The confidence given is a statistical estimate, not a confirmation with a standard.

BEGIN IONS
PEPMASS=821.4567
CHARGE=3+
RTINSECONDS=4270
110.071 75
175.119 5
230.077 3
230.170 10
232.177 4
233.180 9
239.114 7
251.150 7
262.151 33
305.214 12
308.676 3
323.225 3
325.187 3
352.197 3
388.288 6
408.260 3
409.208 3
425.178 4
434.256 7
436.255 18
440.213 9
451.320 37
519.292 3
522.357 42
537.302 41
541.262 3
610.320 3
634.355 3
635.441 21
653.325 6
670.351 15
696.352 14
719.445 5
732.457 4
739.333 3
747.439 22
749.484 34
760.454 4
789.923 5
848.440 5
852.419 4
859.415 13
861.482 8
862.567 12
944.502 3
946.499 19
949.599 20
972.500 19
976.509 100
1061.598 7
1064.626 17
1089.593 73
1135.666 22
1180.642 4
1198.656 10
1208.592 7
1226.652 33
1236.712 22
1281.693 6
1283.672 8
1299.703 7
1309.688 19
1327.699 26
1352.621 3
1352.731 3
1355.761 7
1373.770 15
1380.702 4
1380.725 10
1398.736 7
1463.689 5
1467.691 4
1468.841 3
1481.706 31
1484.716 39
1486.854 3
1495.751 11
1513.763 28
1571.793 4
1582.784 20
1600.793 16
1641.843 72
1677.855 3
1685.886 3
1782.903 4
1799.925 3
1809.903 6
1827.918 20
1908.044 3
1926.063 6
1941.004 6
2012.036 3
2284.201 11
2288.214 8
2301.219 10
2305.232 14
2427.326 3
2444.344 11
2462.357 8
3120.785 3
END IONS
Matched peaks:
ion	m/z
y1	451.320
y2	522.357
y3	635.441
y4	749.484
y5	862.567
y6	949.599
y7	1064.626
y8	1135.666
y9	1236.712
y10	1373.770
y11	1486.854
y15	1926.063
b1	436.255
b2	537.302
b3	634.355
b4	747.439
b5	861.482
b6	976.509
b7	1089.593
b8	1226.652
b9	1327.699
b10	1398.736
b11	1513.763
b12	1600.793
b14	1827.918
b15	1941.004
b16	2012.036
y4-NH3	732.457
y10-H2O	1355.761
y11-H2O	1468.841
y15-H2O	1908.044
b2-H2O	519.292
b9-H2O	1309.688
b10-H2O	1380.725
b11-H2O	1495.751
b12-H2O	1582.784
b13-H2O++	848.440
b14-H2O	1809.903
a1	408.260
a4	719.445
a7	1061.598
a8	1198.656
a9	1299.703
a14	1799.925
p	2462.357
int ND	230.077
int HT	239.114
int LH	251.150
int PIN	325.187
int LHT	352.197
int HTAD	425.178
int PIND	440.213
imm(H)	110.071
cleaved tag	305.214
Suggested sequence: (tmtpro)-MTPINDLHTADSLNLAK(tmtpro) (confidence 0.99)
Chemical formula: C95[13C]14H182N24[15N]4O33S
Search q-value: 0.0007
Protein match: Beta-adducin (Add2, Q05764)
Residues: 112-128
Taxon: Rattus norvegicus
Residues the ladder does not order: none

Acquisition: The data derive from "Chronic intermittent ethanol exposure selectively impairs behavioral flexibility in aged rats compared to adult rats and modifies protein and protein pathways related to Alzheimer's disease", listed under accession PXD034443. The sample material stems from Rattus norvegicus. Experimental condition: material: hippocampus; time: aged (70 weeks old at start); tmt mix: ethanol gavage and water gavage rats; fraction: 17. Protease: trypsin. Acquisition instrument: Q Exactive HF.